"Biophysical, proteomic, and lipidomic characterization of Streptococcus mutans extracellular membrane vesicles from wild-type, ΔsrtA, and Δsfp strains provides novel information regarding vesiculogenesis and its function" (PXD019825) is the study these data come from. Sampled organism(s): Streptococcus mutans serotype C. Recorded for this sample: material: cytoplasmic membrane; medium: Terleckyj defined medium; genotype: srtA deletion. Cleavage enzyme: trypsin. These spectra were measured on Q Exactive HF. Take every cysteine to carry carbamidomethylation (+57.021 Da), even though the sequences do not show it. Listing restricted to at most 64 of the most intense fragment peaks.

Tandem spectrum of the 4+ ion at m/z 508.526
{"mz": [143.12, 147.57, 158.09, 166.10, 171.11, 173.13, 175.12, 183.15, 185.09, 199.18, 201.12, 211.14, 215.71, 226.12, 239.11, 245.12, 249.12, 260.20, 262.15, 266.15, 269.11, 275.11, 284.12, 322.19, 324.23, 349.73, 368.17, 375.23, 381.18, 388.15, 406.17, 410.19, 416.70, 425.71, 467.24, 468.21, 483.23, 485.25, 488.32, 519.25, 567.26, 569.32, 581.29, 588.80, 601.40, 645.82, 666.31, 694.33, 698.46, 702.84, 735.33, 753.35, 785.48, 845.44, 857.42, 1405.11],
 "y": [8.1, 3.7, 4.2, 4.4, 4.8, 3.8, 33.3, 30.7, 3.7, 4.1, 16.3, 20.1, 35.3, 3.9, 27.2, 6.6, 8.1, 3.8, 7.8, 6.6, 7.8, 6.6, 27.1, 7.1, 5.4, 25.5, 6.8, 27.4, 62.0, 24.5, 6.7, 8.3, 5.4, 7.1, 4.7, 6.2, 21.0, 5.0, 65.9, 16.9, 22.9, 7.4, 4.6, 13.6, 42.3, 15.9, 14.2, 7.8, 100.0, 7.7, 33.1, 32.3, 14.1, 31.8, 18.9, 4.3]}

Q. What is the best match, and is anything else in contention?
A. {"HMHLFSPPADLSPLILSR": "99%"}

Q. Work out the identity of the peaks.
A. y6 (698.46); y4 (488.32); int. PPAD (381.18); y5 (601.40); y1 (175.12); b6-H2O (735.33); b6 (753.35); int. PL-CO (183.15); y3 (375.23); int. PAD (284.12); y6 2+ (349.73); b3-H2O (388.15); b10 2+ (567.26); int. PL (211.14); b4 (519.25); int. LS (201.12); b5 (666.31); y7 (785.48); b2 (269.11); y2 (262.15); b7 2+ (425.71); b6-H2O 2+ (368.17); b3 (406.17); y2-NH3 (245.12); int. PPA (266.15); b7-H2O 2+ (416.70); int. PLI (324.23); int. HLFS (485.25); int. PPADLS (581.29); y1-NH3 (158.09); int. LS-CO (173.13); int. SP (185.09)

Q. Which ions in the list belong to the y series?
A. y1, y2, y3, y4, y5, y6 and y7.

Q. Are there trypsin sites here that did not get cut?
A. No site was missed.

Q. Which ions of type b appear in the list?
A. b2, b3, b4, b5, b6, b7 and b10.

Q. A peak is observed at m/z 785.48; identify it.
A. Identity of m/z 785.48: y7 - the last 7 residues (SPLILSR), charge 1+.